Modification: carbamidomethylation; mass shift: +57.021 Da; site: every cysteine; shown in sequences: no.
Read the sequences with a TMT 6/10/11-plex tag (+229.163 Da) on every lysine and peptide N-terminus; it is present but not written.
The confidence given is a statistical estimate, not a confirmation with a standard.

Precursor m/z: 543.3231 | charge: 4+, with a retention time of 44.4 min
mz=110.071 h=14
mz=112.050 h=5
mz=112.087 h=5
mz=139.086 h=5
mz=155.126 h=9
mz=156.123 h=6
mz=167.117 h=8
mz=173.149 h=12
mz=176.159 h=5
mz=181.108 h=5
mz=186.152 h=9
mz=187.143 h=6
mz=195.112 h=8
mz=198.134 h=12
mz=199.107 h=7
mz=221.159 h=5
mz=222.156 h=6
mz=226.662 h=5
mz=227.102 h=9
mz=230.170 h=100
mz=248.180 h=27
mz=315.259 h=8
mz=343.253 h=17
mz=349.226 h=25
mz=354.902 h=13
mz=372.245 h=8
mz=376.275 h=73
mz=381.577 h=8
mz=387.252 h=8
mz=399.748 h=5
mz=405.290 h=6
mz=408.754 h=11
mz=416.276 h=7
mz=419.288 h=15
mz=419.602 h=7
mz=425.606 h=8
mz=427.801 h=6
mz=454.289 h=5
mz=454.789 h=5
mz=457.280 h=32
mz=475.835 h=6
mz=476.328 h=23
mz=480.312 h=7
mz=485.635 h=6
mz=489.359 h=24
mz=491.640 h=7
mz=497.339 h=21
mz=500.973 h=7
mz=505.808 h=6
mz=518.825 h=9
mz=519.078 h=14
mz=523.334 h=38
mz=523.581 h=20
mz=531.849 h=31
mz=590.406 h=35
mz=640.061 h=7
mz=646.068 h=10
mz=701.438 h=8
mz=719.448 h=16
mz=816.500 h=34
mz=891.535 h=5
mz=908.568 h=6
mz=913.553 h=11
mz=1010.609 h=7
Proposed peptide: LHKRS[+79.9663]PPPETIK (prob. 99%)
PTMs: phosphorylation on S5
Bonds covered: 11 of 11
Organism: Homo sapiens
Order taken from the database: none
Interpreted peaks: cleaved tag = 230.170, y_1 = 376.275, y_3 = 590.406, y_5 = 816.500, y_6++ = 457.280, b_5-H3PO4++ = 531.849, y_2 = 489.359, b_4++ = 497.339, b_1 = 343.253, y_4 = 719.448, b_3++ = 419.288, immonium H = 110.071, precursor-H3PO4++++ isotope = 519.078, y_6 = 913.553, y_5++ = 408.754, precursor-H3PO4++++ = 518.825, internal PE = 227.102, internal PP = 195.112, y_4-H2O = 701.438, a_1 = 315.259, internal PP-CO = 167.117, y_7 = 1010.609, b_2 = 480.312, internal PE-CO = 199.107, y_7++ = 505.808, immonium R-NH3 = 112.087, y_5-H2O++ = 399.748

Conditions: The sample under study is from Homo sapiens. For digestion, trypsin was used. What were the spectra measured on? Q Exactive.